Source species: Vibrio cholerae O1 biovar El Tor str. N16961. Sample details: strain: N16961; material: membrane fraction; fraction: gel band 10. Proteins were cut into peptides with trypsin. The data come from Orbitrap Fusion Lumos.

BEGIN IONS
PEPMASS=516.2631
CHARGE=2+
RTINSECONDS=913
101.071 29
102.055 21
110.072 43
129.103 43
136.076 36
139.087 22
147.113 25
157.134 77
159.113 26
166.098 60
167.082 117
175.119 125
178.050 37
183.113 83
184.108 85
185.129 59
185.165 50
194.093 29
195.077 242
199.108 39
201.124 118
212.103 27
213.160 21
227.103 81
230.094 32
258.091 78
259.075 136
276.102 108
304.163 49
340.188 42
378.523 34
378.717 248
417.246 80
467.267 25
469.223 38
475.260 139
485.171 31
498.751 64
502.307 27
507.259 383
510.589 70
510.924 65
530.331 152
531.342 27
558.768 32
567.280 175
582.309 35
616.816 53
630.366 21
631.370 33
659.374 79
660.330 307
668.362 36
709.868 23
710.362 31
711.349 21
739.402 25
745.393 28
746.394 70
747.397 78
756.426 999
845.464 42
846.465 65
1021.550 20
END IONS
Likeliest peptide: QM[+15.9949]PELIER [confident, 99%]
Modified residues: oxidation on M2; Mass error: -0.1 ppm; Protein match: DNA gyrase subunit B (gyrB, Q9KVX3); Taxon: Vibrio cholerae
Fragment ions: y1 at 175.12, y2 at 304.16, y3 at 417.25, y4 at 530.33, y5 at 659.37, y6 at 756.43, y6++ at 378.72, b2 at 276.10, y6-NH3 at 739.40, b2-CH4SO at 212.10, b2-H2O at 258.09, b2-NH3 at 259.08, b4-NH3 at 485.17, b6-H2O at 710.36, a1 at 101.07, prec-H2O++ at 507.26, int(PE-CO) at 199.11, int(PE) at 227.10, int(PEL) at 340.19, imm. E at 102.06